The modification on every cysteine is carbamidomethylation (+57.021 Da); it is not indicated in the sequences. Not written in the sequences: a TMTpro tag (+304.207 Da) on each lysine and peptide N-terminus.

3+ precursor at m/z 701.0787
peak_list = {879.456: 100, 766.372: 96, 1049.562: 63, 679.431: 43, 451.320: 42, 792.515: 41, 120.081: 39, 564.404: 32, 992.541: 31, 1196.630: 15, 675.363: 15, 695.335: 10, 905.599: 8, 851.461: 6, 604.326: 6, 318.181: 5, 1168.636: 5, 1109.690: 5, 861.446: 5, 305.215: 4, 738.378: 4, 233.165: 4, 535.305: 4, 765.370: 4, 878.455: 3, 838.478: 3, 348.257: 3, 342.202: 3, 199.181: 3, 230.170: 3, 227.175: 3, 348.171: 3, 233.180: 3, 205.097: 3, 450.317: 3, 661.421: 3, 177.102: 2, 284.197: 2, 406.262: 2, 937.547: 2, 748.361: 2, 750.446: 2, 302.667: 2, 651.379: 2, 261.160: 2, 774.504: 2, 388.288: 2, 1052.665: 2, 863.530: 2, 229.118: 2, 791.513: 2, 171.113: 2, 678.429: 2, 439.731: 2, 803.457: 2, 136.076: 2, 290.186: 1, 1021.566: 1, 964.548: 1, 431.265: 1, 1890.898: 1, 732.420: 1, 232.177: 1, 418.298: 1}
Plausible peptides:
  TECALLGFLLDLK (low, 55%)
  TECALLGFILDLK (low, 45%)
The I/L forms fit the peaks equally well.
Measured neutral mass: 2100.214 Da
Fragment matches, assuming the first: 120.081 -> immonium F, 171.113 -> int(LG), 177.102 -> int(GF-CO), 199.181 -> int(LL-CO), 205.097 -> int(GF), 227.175 -> int(LL), 229.118 -> int(LD), 233.165 -> int(FL-CO), 261.160 -> int(FL), 284.197 -> int(LLG), 305.215 -> tag ion, 318.181 -> int(LGF), 342.202 -> int(LLD), 406.262 -> b1, 431.265 -> int(LLGF), 451.320 -> y1, 535.305 -> b2, 564.404 -> y2, 661.421 -> y3-H2O, 679.431 -> y3, 695.335 -> b3, 738.378 -> a4, 748.361 -> b4-H2O, 766.372 -> b4, 774.504 -> y4-H2O, 792.515 -> y4, 851.461 -> a5, 861.446 -> b5-H2O, 879.456 -> b5, 905.599 -> y5, 964.548 -> a6, 992.541 -> b6, 1021.566 -> a7, 1049.562 -> b7, 1052.665 -> y6, 1109.690 -> y7, 1168.636 -> a8, 1196.630 -> b8

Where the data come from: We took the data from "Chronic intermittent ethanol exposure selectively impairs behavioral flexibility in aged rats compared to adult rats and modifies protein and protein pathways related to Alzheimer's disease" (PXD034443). organism=Rattus norvegicus. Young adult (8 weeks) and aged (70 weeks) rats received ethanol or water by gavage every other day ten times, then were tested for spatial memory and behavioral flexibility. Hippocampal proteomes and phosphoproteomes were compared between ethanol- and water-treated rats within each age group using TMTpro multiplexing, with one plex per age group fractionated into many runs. Recorded for this sample: material: hippocampus; time: aged (70 weeks old at start); tmt mix: ethanol gavage and water gavage rats; fraction: 15. Protease used: trypsin. Spectra from Q Exactive HF.